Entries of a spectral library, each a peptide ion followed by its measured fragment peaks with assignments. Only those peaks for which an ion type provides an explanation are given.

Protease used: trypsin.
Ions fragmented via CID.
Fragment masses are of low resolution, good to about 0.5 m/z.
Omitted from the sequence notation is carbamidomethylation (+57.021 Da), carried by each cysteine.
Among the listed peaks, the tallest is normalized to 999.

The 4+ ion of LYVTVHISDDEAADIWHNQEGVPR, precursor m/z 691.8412
249.2	28	a2
277.2	21	b2
428.3	20	y4
561.9	58	y9++
711.6	80	y12++
730.6	34	y19+++
746.9	49	y13++
780.0	28	b20+++
797.4	187	y21+++
824.5	151	y22-NH3+++ or y22-H2O+++
830.4	999	y22+++
884.8	142	y23+++
970.2	51	y17++
1026.8	26	y18++
Reliability: confident, 99%

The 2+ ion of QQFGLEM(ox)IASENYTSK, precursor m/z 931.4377
335.3	331	y3
386.2	86	b3-H2O
387.3	297	b3-NH3
443.3	127	b4-H2O
444.2	659	b4-NH3
445.3	96	b4-NH3 isotope
480.2	97	y4-H2O
498.2	231	y4
556.3	294	b5-H2O
557.3	518	b5-NH3
558.3	88	b5-NH3 isotope
612.2	723	y5
613.3	215	y5 isotope
685.4	396	b6-H2O
686.3	430	b6-NH3
687.4	146	b6-NH3 isotope
701.4	98	y12++
730.1	140	y13++
741.3	526	y6
742.3	156	y6 isotope
803.4	395	y14++
945.5	244	b8-H2O
946.5	414	b8-NH3
947.5	100	b8-NH3 isotope
963.6	139	b8
994.5	226	y9-H2O
1012.6	794	y9
1013.5	343	y9 isotope
1016.5	253	b9-H2O
1034.4	216	b9
1142.5	99	y10-NH3
1159.5	997	y10
1160.5	545	y10 isotope
1232.6	193	b11-H2O
1233.6	657	b11-NH3
1270.5	110	y11-H2O
1271.5	116	y11-NH3
1288.6	999	y11
1289.6	355	y11 isotope
1458.7	534	y13
1459.8	324	y13 isotope
1509.7	95	b13-H2O
1527.8	98	b13
1605.8	507	y14
1606.7	270	y14 isotope
1610.8	88	b14-H2O
Reliability: confident, 99%

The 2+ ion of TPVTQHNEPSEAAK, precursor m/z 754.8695
280.2	110	b3-H2O
289.3	90	y3
298.3	66	b3
381.3	68	b4-H2O
399.3	54	b4
418.3	47	y4
491.8	263	y9++
505.3	37	y5
509.3	86	b5-H2O
527.3	78	b5
584.3	76	y6-H2O
597.4	119	y11-H2O++
602.3	999	y6
603.3	211	y6 isotope
606.5	811	y11++
664.4	133	b6
665.3	37	b6 isotope
760.4	34	b7-H2O
778.5	82	b7
845.4	543	y8
846.4	197	y8 isotope
889.4	100	b8-H2O
907.5	472	b8
908.5	167	b8 isotope
964.5	80	y9-H2O
982.5	716	y9
983.5	292	y9 isotope
1092.5	58	y10-H2O
1093.5	147	y10-NH3
1094.5	61	y10-NH3 isotope
1110.5	145	y10
1111.5	73	y10 isotope
1193.6	36	y11-H2O
1194.6	43	y11-NH3
1211.6	400	y11
1212.6	264	y11 isotope
1220.7	89	b11
1221.6	64	b11 isotope
1291.7	81	b12
1310.7	42	y12
1311.6	35	y12 isotope
1362.6	131	b13
1363.6	57	b13 isotope
Reliability: confident, 99%

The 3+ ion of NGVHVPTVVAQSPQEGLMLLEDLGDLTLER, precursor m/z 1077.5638
417.3	93	y3
518.3	319	y4
631.4	373	y5
746.5	391	y6
803.5	983	y7
857.6	230	b17++
903.6	242	b9
916.5	546	y8
917.7	137	y8 isotope
923.3	493	b18++
1102.5	206	b11
1143.5	143	y10-NH3
1158.2	532	b22++
1160.6	999	y10
1161.6	354	y10 isotope
1164.8	106	y21++
1189.6	349	b12
1190.6	134	b12 isotope
1214.6	383	b23++ or y22++
1243.5	457	b24++
1273.7	608	y11
1274.6	278	y11 isotope
1357.5	471	b26++
1386.7	383	y12
1387.8	235	y12 isotope
1408.1	532	b27++
1412.3	92	y26++
1464.4	166	b28++
1517.9	215	y13
1518.9	149	y13 isotope
1529.0	193	b29++
Reliability: confident, 99%